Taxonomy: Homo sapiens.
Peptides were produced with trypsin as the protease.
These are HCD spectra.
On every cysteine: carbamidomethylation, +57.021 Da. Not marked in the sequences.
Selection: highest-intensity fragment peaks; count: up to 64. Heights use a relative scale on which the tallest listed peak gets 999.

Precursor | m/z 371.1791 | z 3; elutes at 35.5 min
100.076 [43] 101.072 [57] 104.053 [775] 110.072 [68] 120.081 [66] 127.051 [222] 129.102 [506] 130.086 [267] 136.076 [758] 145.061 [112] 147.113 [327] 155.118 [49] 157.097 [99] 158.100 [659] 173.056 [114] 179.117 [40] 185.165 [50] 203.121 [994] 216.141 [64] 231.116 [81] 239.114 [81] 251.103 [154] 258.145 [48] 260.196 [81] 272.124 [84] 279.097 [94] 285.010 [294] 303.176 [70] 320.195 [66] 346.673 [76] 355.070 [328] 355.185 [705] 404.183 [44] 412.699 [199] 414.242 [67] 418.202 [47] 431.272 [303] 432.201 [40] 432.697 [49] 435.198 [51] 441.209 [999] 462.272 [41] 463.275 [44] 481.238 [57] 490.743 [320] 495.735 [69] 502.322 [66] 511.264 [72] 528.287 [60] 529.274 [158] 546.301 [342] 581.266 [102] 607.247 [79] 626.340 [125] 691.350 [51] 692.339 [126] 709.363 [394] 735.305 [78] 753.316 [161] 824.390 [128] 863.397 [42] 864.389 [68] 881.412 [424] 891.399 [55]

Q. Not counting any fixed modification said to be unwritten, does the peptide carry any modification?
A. No modification to report.

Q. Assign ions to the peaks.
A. {"147.113": "y1", "431.272": "y3", "216.141": "y3 2+", "546.301": "y4", "709.363": "y5", "355.185": "y5 2+", "824.390": "y6", "412.699": "y6 2+", "881.412": "y7", "441.209": "y7 2+", "490.743": "y8 2+", "231.116": "b2", "129.102": "y1-H2O", "130.086": "y1-NH3", "258.145": "y2-NH3", "414.242": "y3-NH3", "528.287": "y4-H2O", "529.274": "y4-NH3", "691.350": "y5-H2O", "692.339": "y5-NH3", "346.673": "y5-NH3 2+", "404.183": "y6-NH3 2+", "863.397": "y7-H2O", "864.389": "y7-NH3", "432.201": "y7-H2O 2+", "432.697": "y7-NH3 2+", "203.121": "a2", "145.061": "int(GD-CO)", "157.097": "int(VG)", "173.056": "int(GD)", "251.103": "int(DY-CO)", "272.124": "int(VGD)", "279.097": "int(DY)", "435.198": "int(YDR)", "101.072": "imm. Q", "104.053": "imm. M", "136.076": "imm. Y"}

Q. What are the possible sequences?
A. MVGDYDRQK - near certain

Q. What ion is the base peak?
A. m/z 441.209 corresponds to y7 2+, i.e. the last 7 residues (GDYDRQK), charge 2+.

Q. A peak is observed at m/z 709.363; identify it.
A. It is y5 at m/z 709.363: the last 5 residues (YDRQK), charge 1+.